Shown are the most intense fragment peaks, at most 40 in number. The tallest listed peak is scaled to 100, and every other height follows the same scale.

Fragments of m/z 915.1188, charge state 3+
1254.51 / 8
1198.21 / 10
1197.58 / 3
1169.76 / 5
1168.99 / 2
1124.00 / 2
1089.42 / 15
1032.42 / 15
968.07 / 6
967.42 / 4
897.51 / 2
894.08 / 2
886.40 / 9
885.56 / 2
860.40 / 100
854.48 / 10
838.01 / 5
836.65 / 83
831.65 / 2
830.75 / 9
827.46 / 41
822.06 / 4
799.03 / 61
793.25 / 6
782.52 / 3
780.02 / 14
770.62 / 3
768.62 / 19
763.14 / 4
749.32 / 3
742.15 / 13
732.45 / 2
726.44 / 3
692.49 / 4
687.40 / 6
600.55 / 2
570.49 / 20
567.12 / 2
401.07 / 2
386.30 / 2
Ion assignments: 567.12 [y5] | 782.52 [b5] | 570.49 [b6²⁺ +K(tmt)] | 692.49 [b8²⁺ +PF] | 742.15 [b9²⁺ +V] | 822.06 [b10²⁺ +C(cam)] | 886.40 [b11²⁺ +Q] | 967.42 [b12²⁺ +Y] | 1032.42 [b13²⁺ +E] | 1089.42 [b14²⁺ +N] | 1168.99 [b15²⁺ +C(cam)] | 780.02 [b15³⁺] | 1197.58 [b16²⁺ +G] | 799.03 [b16³⁺] | 1254.51 [b17²⁺ +L] | 836.65 [b17³⁺] | 860.40 [b18³⁺ +A] | 830.75 [b17-H2O³⁺ or b17-NH3³⁺] | 854.48 [b18-H2O³⁺ or b18-NH3³⁺]
Top hit: (tmt)-THNAEK(tmt)PFVC(cam)QYENC(cam)GLAF [near certain]
Calculated monoisotopic mass: 2742.3300 Da
Mass error: +1.7 ppm
Matched intensity: 74%
Taxon: Paratrimastix pyriformis
Order taken from the database: T1-E5, P7-F8

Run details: In terms of species, the sample is from Paratrimastix pyriformis. Sample details: material: cells; tmt channels: differential centrifugation subcellular fractions (LOPIT). The peptides come from proteins digested with trypsin. Mass spectrometer Orbitrap Fusion, fragmentation CID. Low-resolution MS/MS; allow 0.5 m/z on fragment masses.